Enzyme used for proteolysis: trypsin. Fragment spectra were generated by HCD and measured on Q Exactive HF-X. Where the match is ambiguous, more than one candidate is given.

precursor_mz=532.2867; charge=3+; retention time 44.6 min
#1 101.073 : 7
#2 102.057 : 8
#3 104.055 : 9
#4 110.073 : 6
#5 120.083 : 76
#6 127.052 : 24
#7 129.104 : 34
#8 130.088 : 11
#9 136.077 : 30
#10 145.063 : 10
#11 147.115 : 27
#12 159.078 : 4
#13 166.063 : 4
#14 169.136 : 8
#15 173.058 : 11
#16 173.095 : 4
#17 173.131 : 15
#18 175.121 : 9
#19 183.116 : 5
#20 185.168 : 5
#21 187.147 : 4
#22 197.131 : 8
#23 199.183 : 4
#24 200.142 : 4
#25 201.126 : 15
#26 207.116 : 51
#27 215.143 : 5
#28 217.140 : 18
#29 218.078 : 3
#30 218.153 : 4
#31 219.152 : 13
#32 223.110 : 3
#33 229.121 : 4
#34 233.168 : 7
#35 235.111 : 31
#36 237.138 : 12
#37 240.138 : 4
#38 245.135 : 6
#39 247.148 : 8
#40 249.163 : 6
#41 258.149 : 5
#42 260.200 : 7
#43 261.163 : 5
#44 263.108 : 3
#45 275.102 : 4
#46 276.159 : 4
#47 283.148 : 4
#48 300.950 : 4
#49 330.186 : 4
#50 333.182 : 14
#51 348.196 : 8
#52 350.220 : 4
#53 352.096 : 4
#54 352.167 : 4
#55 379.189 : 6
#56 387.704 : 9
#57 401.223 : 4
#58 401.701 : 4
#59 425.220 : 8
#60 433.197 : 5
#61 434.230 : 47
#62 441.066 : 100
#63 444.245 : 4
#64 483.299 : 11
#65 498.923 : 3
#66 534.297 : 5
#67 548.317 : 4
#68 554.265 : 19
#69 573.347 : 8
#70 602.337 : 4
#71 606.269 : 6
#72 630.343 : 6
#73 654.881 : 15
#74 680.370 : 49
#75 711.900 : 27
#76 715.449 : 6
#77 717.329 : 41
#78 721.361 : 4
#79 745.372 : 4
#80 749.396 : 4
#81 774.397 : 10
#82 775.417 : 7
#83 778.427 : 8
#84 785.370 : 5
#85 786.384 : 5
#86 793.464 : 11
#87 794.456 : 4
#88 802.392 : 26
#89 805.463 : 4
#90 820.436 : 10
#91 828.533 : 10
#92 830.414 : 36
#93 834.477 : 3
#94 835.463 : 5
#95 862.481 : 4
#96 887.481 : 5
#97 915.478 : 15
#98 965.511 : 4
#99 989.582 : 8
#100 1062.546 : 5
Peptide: GDNYRPVIFVTGEK (confidence 0.99)
Chemical formula: C72H111N19O22; Share of listed intensity explained: 41%; Bonds covered: 12 of 13; Source protein: Peptide methionine sulfoxide reductase MsrA (msrA, A0AAW9KA66); Residues the ladder does not order: G1-D2
Labelled peaks: E immonium 102.057, F immonium 120.083, y1-H2O+ 129.104, y1-NH3+ 130.088, Y immonium 136.077, a2+ 145.063, y1+ 147.115, b2+ 173.058, y2-H2O+ 258.149, y2+ 276.159, internal-FVT-H2O 330.186, y3+ 333.182, internal-FVT 348.196, b6++ 352.167, b7++ 401.701, y4+ 434.230, y10++ 573.347, b5+ 606.269, y11++ 654.881, y6+ 680.370, y12++ 711.900, a7+ 774.397, b7-NH3+ 785.370, y7+ 793.464, b7+ 802.392, a8+ 887.481, b8+ 915.478, y9+ 989.582, b9+ 1062.546